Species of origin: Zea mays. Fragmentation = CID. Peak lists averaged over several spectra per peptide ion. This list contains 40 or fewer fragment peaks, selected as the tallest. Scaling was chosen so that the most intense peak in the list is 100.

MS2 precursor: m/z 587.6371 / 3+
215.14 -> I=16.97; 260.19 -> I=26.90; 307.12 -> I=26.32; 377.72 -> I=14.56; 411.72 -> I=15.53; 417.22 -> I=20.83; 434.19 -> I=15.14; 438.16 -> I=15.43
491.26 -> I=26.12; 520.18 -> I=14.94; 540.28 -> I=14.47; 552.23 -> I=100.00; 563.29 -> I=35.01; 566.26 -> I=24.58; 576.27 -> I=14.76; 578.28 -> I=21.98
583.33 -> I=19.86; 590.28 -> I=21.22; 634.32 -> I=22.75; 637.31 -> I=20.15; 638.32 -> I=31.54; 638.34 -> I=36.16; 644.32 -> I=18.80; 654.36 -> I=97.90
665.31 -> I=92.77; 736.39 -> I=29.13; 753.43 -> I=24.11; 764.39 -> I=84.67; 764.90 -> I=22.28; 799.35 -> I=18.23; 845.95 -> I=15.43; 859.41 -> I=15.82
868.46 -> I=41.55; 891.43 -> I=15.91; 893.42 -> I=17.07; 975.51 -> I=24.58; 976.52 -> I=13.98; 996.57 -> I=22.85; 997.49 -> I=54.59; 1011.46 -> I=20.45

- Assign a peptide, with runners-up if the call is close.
  VAHEDLVEDVAWHLK - 0.99

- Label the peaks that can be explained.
  260.19 y2, 583.33 y4, 654.36 y5, 753.43 y6, 868.46 y7, 997.49 y8, 552.23 b5, 665.31 b6, 764.39 b7, 893.42 b8, 637.31 a6, 736.39 a7

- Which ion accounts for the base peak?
  The annotation at m/z 552.23 is b5, which stands for the first 5 residues (VAHED), charge 1+.

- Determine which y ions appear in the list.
  y2, y4, y5, y6, y7 and y8.

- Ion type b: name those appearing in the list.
  b5, b6, b7 and b8.